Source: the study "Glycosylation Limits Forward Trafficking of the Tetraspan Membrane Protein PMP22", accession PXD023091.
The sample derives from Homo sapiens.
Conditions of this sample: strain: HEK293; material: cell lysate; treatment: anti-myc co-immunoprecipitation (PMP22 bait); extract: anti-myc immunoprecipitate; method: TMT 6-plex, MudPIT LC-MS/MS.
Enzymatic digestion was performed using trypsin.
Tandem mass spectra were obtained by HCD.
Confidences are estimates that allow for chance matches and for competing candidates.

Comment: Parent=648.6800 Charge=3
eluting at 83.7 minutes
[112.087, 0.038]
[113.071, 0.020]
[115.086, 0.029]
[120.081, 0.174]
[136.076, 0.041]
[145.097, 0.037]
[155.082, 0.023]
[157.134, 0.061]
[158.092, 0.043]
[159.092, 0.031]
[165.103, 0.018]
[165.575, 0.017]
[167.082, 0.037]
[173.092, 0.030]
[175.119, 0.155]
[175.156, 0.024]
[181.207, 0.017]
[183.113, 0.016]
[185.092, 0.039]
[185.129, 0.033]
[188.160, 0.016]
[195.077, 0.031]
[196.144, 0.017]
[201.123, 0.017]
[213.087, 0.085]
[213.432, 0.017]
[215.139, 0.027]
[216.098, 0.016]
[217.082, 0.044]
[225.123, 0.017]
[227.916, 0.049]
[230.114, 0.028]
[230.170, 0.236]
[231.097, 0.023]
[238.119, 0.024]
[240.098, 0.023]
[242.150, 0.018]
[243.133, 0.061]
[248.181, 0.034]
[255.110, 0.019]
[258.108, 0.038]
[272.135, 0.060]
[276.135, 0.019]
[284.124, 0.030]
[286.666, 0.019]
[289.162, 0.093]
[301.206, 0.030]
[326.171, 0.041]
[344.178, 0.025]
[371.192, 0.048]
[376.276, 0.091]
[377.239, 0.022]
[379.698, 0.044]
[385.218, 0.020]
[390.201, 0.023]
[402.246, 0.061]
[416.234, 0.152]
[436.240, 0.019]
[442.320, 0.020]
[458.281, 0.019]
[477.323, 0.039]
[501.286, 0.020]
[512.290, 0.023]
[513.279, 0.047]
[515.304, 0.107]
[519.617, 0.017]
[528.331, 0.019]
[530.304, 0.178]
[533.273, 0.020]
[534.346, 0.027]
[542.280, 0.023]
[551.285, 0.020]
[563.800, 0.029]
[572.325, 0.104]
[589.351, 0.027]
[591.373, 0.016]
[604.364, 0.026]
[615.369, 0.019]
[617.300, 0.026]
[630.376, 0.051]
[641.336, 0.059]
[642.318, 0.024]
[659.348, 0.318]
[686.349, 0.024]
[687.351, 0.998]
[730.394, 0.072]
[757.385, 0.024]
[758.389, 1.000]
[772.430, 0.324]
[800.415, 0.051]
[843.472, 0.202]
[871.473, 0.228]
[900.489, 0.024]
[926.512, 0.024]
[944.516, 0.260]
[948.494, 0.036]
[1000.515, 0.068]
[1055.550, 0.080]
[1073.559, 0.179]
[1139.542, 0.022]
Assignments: 112.087 -> imm. R-NH3, 145.097 -> int. TA-CO, 155.082 -> int. TA-H2O, 157.134 -> int. AL-CO, 158.092 -> y1-NH3, 173.092 -> int. TA, 175.119 -> y1, 185.129 -> int. AL, 213.087 -> int. ET-H2O, 215.139 -> int. LE-CO, 225.123 -> int. LE-H2O, 230.114 -> int. EQ-CO, 230.170 -> whole tag, 231.097 -> int. ET, 240.098 -> int. EQ-H2O, 242.150 -> int. QL, 243.133 -> int. LE, 258.108 -> int. EQ, 272.135 -> y2-NH3, 289.162 -> y2, 301.206 -> b1, 371.192 -> int. LEQ, 385.218 -> y3-NH3, 402.246 -> y3, 416.234 -> b2, 513.279 -> y4-NH3, 515.304 -> b3, 530.304 -> y4, 572.325 -> b4, 641.336 -> y5-H2O, 642.318 -> y5-NH3, 659.348 -> y5, 687.351 -> b5, 730.394 -> a6, 758.389 -> b6, 772.430 -> y6, 843.472 -> y7, 871.473 -> b7, 926.512 -> y8-H2O, 944.516 -> y8, 1000.515 -> b8, 1055.550 -> y9-H2O, 1073.559 -> y9
Hits:
* [TMT6plex]-ADVGDALETALEQLNR 0.99
Elemental formula: C79[13C]4H139N22[15N]O30 | Calculated monoisotopic mass: 1943.0163 Da | Explained intensity: 77% | Bonds covered: 15 of 15 | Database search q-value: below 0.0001 | Taxon: Homo sapiens | Measured neutral mass: 1943.018 Da